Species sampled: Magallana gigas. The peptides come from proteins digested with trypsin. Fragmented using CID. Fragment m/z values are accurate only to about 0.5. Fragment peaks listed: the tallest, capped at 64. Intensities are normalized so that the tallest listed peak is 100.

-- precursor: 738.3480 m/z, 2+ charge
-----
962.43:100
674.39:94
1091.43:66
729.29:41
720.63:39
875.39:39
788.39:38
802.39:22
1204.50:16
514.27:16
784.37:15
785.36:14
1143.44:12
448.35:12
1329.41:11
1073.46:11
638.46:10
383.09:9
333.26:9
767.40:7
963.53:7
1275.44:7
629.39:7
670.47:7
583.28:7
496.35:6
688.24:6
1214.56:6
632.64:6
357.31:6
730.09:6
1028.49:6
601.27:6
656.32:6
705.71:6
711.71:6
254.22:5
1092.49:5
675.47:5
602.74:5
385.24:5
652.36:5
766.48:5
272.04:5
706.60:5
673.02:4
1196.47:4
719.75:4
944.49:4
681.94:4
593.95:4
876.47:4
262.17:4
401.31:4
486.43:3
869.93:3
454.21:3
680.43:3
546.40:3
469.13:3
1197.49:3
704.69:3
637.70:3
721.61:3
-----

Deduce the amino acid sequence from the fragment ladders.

For the precursor at m/z 738.3480 in charge state 2+, the neutral mass is 1474.681 Da.

y series (read from the C-terminus; start 19.018, water plus a proton):
y2 262.17: +243.15 = maybe D + K/Q, or E + N, or G + W, or R + S; order not shown
y3 333.26: +71.09 = A
y4 448.35: +115.09 = D
y6 674.39: +226.04 = maybe E + P, or L/I + L/I; order not shown
y7 788.39: +114.00 = N
y8 875.39: +87.00 = S
y9 962.43: +87.04 = S
y10 1091.43: +129.00 = E
y11 1204.50: +113.07 = L/I
y12 1275.44: +70.94 = A
Delta mass, final y ion to intact peptide (MH+): 200.25 = maybe A + E, or C + P, or L/I + S, or T + V; order not shown

Reading the b ions from the N-terminus, with a proton (1.007) as the start:
b 272.04: +271.03 = maybe D + R; order not shown
b 385.24: +113.20 = L/I
b 514.27: +129.03 = E
b 601.27: +87.00 = S
b 688.24: +86.97 = S
b 802.39: +114.15 = N
b 1028.49: +226.10 = maybe E + P, or L/I + L/I; order not shown
b 1143.44: +114.95 = D
b 1214.56: +71.12 = A
b 1329.41: +114.85 = D
End of the b ladder to MH+ - H2O: 128.27 = K/Q

Together the steps give [gap 200.25]ALESSN[gap 226.10]DAD(K/Q), with each open stretch written as its mass. L = Leu or Ile.

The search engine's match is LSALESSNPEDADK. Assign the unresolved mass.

Gap 200.25 -> LS (200.116)
Gap 226.10 -> PE (226.095)
Calculated mass 1474.679 Da; observed 1474.681 Da.

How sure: very strong
Ions assigned:
y9	962.43
y6	674.39
y10	1091.43
parent-H2O^2	729.29
y8	875.39
y7	788.39
b8	802.39
y11	1204.50
b5	514.27
b8-H2O	784.37
b11	1143.44
y4	448.35
b13	1329.41
y10-H2O	1073.46
y12^2	638.46
y3	333.26
y9 M+1	963.53
y12	1275.44
b7-H2O	670.47
b6-H2O	583.28
b5-H2O	496.35
b7	688.24
b12	1214.56
a4	357.31
b10	1028.49
b6	601.27
y6-H2O	656.32
b3-H2O	254.22
y10 M+1	1092.49
y6 M+1	675.47
y11^2	602.74
b4	385.24
b3	272.04
b12-H2O	1196.47
y9-H2O	944.49
y13^2	681.94
y8 M+1	876.47
y2	262.17
a5	486.43
y10^2	546.40